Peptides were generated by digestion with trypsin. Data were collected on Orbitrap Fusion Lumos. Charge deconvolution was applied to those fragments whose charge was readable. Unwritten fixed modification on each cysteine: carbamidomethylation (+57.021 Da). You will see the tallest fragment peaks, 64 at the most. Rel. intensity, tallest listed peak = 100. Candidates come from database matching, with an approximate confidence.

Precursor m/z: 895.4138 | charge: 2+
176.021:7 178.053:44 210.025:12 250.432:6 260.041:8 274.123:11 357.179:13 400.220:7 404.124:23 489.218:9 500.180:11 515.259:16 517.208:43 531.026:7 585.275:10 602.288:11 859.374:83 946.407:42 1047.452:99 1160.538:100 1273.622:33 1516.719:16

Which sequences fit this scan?
1) ICNEILTSPCSPENR, probability 99%

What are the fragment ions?
b2: 274.123
internal NEI: 357.179
internal CNE: 404.124
b4-NH3: 500.180
y4: 515.259
b4: 517.208
y5: 602.288
y7: 859.374
y8: 946.407
y9: 1047.452
y10: 1160.538
y11: 1273.622
y13: 1516.719

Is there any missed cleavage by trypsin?
No.